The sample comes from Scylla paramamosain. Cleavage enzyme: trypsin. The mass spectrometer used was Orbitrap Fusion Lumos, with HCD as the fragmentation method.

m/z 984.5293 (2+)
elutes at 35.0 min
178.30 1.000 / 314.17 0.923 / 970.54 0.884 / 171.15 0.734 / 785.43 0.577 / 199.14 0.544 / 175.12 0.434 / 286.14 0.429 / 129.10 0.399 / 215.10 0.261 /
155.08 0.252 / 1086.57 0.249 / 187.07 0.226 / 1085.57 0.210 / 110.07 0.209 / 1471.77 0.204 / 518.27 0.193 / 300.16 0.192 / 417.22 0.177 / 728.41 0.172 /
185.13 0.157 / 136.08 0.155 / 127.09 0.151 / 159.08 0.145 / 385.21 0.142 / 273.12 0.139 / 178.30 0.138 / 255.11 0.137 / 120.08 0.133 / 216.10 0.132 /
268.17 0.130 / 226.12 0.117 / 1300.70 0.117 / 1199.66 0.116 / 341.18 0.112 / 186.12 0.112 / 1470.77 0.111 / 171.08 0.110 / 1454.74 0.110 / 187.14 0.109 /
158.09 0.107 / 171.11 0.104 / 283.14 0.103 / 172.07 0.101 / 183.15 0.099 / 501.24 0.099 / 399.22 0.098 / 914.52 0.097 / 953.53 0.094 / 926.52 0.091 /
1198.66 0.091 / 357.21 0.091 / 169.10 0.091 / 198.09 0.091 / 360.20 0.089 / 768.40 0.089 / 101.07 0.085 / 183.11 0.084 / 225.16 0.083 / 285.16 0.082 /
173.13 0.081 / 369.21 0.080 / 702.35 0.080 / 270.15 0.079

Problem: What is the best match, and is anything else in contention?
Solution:
#1 VVDALGNTIDGKGPITGGQR (near certain)

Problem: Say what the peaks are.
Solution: 101.07 imm. Q; 127.09 int GP-CO; 155.08 int GP; 158.09 y1-NH3+; 159.08 int TG; 171.11 int LG; 171.15 a2+; 172.07 int GN; 175.12 y1+; 185.13 int AL; 186.12 int GK; 187.07 int DA; 198.09 int NT-H2O; 199.14 b2+; 215.10 int VD; 216.10 int NT; 255.11 int GNT-H2O; 268.17 int GPI; 273.12 int GNT; 285.16 int LGN; 286.14 int VDA; 300.16 int DAL; 314.17 b3+; 357.21 a4+; 360.20 y3+; 369.21 int GPIT; 385.21 b4+; 399.22 int VDAL; 417.22 y4+; 501.24 y5-NH3+; 518.27 y5+; 728.41 y7+; 768.40 y8-NH3+; 785.43 y8+; 970.54 y10+; 1085.57 y11+; 1086.57 y11+ 13C; 1198.66 y12+; 1199.66 y12+ 13C; 1470.77 y15+

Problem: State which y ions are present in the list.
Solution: y1, y3, y4, y5, y7, y8, y10, y11, y12 and y15.